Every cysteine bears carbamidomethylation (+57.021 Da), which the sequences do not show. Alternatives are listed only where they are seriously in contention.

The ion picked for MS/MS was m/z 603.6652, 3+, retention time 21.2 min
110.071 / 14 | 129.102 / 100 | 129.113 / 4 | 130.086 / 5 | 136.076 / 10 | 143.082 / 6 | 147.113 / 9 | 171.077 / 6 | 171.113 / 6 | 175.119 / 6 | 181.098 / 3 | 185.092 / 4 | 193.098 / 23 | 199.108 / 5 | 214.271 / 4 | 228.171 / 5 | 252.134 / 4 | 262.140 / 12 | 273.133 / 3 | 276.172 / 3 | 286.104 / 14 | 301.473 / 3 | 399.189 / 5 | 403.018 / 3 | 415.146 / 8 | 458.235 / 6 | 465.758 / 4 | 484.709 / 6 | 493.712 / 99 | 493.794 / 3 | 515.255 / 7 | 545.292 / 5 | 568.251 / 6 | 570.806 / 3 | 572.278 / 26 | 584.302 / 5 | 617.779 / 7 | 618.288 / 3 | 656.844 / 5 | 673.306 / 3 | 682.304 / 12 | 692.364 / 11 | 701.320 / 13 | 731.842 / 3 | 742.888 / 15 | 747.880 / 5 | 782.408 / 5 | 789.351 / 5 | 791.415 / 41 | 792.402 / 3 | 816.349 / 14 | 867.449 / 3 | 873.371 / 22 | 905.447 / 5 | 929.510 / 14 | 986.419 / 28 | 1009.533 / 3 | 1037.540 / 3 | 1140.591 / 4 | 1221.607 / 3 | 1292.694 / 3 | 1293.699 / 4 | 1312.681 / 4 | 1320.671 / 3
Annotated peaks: 147.113 is y1, 262.140 is y2, 545.292 is y5, 1140.591 is y11, 570.806 is y11++, 1312.681 is y13, 656.844 is y13++, 692.364 is y14++, 742.888 is y15++, 791.415 is y16++, 228.171 is b2, 129.102 is y1-H2O, 130.086 is y1-NH3, 782.408 is y16-H2O++, 129.113 is imm(R)
Top hit: VKPTATAPRPSGTPSVDK
Assignment confidence: 90%
Mass error: -3.0 ppm
Matched intensity: 34%
Bonds covered: 8 of 17
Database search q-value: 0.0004
Precursor neutral mass: 1807.974 Da

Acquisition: Species: Sus scrofa domesticus. Enzymatic digestion was performed using trypsin. Precursors were fragmented using HCD; instrument: Q Exactive HF.